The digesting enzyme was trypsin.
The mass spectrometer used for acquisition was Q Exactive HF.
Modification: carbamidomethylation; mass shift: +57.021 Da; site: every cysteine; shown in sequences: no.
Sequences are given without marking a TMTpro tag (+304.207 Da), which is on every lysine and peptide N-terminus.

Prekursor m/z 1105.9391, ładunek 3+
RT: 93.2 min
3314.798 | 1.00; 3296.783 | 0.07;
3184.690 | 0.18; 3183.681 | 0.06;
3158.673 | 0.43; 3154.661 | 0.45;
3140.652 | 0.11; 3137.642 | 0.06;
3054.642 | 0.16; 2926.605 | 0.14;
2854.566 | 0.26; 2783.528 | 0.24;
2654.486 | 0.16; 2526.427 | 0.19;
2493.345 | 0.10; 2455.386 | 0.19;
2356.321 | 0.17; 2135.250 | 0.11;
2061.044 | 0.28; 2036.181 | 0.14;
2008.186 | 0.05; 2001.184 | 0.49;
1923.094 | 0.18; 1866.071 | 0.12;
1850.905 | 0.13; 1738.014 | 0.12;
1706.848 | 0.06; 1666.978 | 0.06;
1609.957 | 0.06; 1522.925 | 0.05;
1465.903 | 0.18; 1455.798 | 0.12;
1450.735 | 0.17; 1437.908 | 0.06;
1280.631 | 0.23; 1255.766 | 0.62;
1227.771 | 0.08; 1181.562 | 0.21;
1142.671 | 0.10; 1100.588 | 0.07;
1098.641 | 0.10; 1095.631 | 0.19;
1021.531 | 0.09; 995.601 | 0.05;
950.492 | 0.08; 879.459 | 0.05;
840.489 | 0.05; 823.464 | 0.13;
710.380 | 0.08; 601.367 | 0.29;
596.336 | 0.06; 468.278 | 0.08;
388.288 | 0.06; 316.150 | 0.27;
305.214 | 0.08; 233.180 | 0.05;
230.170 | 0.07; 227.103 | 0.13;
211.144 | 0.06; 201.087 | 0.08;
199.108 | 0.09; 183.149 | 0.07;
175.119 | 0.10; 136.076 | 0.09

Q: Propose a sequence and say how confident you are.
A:
* YQNLKPIGSGAQGIVCAAYDAILER (99%)

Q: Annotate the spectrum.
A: 136.076 (imm. Y), 175.119 (y1+), 305.214 (tag ion), 468.278 (b1+), 596.336 (b2+), 601.367 (y5+), 710.380 (b3+), 823.464 (b4+), 879.459 (y7+), 950.492 (y8+), 1021.531 (y9+), 1181.562 (y10+), 1227.771 (a5+), 1255.766 (b5+), 1280.631 (y11+), 1437.908 (a7+), 1450.735 (y13+), 1465.903 (b7+), 1522.925 (b8+), 1609.957 (b9+), 1666.978 (b10+), 1706.848 (y16+), 1738.014 (b11+), 1850.905 (y18+), 1866.071 (b12+), 1923.094 (b13+), 2008.186 (a14+), 2036.181 (b14+), 2061.044 (y20+), 2135.250 (b15+), 2493.345 (y21+)

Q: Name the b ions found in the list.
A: b1, b2, b3, b4, b5, b7, b8, b9, b10, b11, b12, b13, b14 and b15.

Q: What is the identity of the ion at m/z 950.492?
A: m/z: 950.492 | Ion: y8+ | Description: the last 8 residues (AYDAILER), charge 1+